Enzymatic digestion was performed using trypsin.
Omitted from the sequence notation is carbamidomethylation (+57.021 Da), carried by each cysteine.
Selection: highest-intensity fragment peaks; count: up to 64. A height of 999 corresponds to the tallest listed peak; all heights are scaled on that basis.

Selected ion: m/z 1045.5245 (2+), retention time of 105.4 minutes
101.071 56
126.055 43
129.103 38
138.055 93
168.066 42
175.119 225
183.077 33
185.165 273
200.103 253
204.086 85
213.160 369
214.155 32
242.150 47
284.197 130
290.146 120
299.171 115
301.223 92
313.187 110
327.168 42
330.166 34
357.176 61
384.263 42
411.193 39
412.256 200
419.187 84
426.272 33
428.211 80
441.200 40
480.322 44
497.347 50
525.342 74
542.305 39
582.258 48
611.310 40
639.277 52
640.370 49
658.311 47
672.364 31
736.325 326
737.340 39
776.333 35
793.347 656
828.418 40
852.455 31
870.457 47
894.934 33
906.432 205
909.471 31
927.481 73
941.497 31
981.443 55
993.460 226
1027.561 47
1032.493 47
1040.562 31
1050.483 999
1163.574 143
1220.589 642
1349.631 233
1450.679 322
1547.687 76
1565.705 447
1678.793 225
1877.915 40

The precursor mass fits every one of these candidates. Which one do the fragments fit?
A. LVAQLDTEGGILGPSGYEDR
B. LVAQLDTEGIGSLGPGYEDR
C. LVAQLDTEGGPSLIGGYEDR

B, which is LVAQLDTEGIGSLGPGYEDR.

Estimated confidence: 99%
What each peak is:
101.07: Q immonium
175.12: y1
185.17: a2
200.10: internal AQ
213.16: b2
214.16: internal QL-CO
242.15: internal QL
284.20: b3
290.15: y2
299.17: internal VAQ
313.19: internal AQL
330.17: internal LDT
357.18: internal QLD
384.26: a4
412.26: b4
419.19: y3
428.21: internal AQLD
497.35: a5
525.34: b5
582.26: y4
639.28: y5
640.37: b6
736.33: y6
793.35: y7
852.46: b8-H2O
870.46: b8
906.43: y8
909.47: b9-H2O
927.48: b9
993.46: y9
1040.56: b10
1050.48: y10
1163.57: y11
1220.59: y12
1349.63: y13
1450.68: y14
1547.69: y15-H2O
1565.71: y15
1678.79: y16